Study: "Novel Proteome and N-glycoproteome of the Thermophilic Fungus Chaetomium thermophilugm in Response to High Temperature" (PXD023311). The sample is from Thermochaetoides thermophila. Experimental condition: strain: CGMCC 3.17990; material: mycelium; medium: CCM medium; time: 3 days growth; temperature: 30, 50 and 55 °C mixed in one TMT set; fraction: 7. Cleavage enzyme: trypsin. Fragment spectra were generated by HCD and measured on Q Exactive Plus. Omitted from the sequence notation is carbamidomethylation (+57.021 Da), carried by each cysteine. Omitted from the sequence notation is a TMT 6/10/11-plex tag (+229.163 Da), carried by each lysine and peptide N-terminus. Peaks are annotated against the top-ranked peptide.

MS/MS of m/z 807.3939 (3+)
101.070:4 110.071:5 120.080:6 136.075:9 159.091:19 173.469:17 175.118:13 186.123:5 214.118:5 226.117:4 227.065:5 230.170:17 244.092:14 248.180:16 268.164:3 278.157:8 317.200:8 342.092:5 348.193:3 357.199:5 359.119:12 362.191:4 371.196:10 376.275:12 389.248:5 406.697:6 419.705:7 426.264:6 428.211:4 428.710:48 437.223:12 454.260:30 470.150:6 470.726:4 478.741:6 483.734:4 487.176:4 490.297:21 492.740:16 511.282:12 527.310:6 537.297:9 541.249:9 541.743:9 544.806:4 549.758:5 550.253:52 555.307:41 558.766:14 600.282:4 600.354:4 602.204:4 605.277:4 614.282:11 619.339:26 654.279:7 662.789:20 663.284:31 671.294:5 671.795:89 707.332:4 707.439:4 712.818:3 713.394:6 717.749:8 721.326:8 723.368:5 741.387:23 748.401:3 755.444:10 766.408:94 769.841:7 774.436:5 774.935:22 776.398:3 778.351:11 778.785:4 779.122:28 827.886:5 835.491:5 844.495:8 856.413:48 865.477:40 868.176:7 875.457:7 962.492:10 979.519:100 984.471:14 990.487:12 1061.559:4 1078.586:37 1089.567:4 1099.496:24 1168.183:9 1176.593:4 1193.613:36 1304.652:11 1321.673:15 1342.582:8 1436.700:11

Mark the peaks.
y1 +R (175.118); y3 +TI (389.248); y4 +T (490.297); y5 +E (619.339); y6 +F (766.408); y7 +V (865.477); y8 +N (979.519); y9 +V (1078.586); y10 +D (1193.613); y11 +Q (1321.673); y12 +D (1436.700); b1 +S (317.200); b2 +H (454.260); b3 +T (555.307); b3^2 (278.157); b4 +W (741.387); b4^2 (371.196); b5 +D (856.413); b5^2 (428.710); b6 +Q (984.471); b6^2 (492.740); b7 +D (1099.496); b7^2 (550.253); b8^2 +Q (614.282); b9 +D (1342.582); b9^2 (671.795); b10^2 +V (721.326); b11^2 +N (778.351); b12^2 +V (827.886); y3-H2O^2 (186.123); y6-H2O (748.401); y8-NH3 (962.492); y9-NH3 (1061.559); y10-NH3 (1176.593); y11-NH3 (1304.652); b3-H2O (537.297); b4-H2O^2 (362.191); b5-H2O^2 (419.705); b6-H2O^2 (483.734); b7-H2O^2 (541.249); b7-NH3^2 (541.743); b8-H2O^2 (605.277); b9-H2O^2 (662.789); b9-NH3^2 (663.284); b10-NH3^2 (712.818); b11-NH3^2 (769.841); a2 (426.264); a3 (527.310); a4 (713.394); internal-VN (214.118); internal-DQ (244.092); internal-DQD (359.119); internal-DVNV (428.211); internal-DQDQ (487.176); imm(Q) (101.070); imm(H) (110.071); imm(F) (120.080); imm(W) (159.091); tag ion (230.170)

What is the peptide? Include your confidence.
- SHTWDQDQDVNVFETTIR [99%]

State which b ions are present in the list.
b1, b2, b3, b4, b5, b6, b7, b8, b9, b10, b11 and b12.

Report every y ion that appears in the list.
y1, y3, y4, y5, y6, y7, y8, y9, y10, y11 and y12.

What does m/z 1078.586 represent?
The signal at m/z 1078.586 is annotated y9: the last 9 residues (VNVFETTIR), charge 1+.